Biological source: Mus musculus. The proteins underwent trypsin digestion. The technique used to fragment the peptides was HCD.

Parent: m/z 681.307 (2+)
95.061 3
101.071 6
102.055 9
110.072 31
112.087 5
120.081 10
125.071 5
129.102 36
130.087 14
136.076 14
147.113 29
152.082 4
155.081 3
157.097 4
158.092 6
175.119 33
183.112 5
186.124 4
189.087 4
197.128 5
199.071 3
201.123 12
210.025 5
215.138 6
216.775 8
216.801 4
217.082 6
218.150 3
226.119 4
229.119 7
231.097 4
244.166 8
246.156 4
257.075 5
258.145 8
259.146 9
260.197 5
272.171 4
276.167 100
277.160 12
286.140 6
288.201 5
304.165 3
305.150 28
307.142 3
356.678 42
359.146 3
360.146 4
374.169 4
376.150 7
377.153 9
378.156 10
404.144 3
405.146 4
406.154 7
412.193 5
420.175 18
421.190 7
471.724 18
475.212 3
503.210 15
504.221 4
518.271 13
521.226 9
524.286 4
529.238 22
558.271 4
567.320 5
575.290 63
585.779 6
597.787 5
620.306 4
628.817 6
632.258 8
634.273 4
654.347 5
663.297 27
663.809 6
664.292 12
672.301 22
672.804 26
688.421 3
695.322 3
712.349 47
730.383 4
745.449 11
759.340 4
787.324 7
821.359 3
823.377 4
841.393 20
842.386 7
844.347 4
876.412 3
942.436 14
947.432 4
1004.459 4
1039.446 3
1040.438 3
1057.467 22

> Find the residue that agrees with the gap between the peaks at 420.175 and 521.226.
The interval measures 101.051 and matches threonine (T), residue mass 101.048.

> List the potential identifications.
{"[Formyl]-YIDTEHGGSQAR": "85%"}

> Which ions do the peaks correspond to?
101.071 imm(Q) | 102.055 imm(E) | 110.072 imm(H) | 112.087 imm(R-17) | 136.076 imm(Y) | 158.092 y1-17 | 175.119 y1 | 189.087 int(DT-28) | 199.071 int(DT-18) | 201.123 int(ID-28) | 217.082 int(DT) | 229.119 int(ID) | 231.097 int(TE) | 246.156 y2 | 305.150 b2 | 356.678 y7^2+ | 412.193 y8-18^2+ | 420.175 b3 | 471.724 y9^2+ | 503.210 b4-18 | 518.271 y5 | 521.226 b4 | 529.238 y10^2+ | 575.290 y6 | 585.779 y11^2+ | 632.258 b5-18 | 672.301 p-18^2+ | 672.804 p-18^2+ isotope | 695.322 y7-17 | 712.349 y7 | 787.324 b6 | 823.377 y8-18 | 841.393 y8 | 844.347 b7 | 942.436 y9 | 1039.446 y10-18 | 1040.438 y10-17 | 1057.467 y10

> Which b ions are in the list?
b2, b3, b4, b6 and b7.

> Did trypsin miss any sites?
No, none.